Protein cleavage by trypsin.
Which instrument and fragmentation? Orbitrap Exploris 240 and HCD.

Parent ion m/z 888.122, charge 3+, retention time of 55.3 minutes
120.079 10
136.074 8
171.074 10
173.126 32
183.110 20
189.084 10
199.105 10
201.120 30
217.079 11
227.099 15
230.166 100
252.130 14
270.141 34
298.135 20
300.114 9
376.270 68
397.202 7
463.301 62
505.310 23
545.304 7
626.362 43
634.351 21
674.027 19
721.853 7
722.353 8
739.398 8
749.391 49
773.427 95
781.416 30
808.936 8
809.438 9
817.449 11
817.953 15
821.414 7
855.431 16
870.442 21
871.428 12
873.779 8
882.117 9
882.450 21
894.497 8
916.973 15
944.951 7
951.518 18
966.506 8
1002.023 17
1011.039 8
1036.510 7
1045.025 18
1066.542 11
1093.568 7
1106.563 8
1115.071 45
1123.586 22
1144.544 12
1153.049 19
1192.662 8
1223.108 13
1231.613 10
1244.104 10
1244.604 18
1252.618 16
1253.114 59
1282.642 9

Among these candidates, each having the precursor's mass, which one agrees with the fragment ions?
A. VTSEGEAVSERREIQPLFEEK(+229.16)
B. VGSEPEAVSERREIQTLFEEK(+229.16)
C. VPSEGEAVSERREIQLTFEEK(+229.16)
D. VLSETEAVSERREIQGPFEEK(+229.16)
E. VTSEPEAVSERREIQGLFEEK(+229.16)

Answer: E
Looking at matched b and y ions, we get 7 for A, 5 for B, 4 for C, 5 for D and 10 for E.

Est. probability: 99%
Fragment assignments: 120.08: F immonium, 173.13: a2, 183.11: b2-H2O, 201.12: b2, 230.17: cleaved tag, 270.14: b3-H2O, 298.14: internal PEA, 376.27: y1, 397.20: internal PEAV, 505.31: y2, 634.35: y3, 739.40: y10 2+, 781.42: y4, 808.94: y11-NH3 2+, 809.44: y11-NH3 2+ M+1, 817.45: y11 2+, 817.95: y11 2+ M+1, 821.41: y19 3+, 882.12: p-H2O 3+, 882.45: p-NH3 3+, 894.50: y5, 916.97: y13-NH3 2+, 951.52: y6, 966.51: y14-NH3 2+, 1002.02: y15-NH3 2+, 1066.54: y16-NH3 2+, 1115.07: y17-NH3 2+, 1123.59: y17 2+, 1192.66: y8, 1223.11: y19-NH3 2+, 1231.61: y19 2+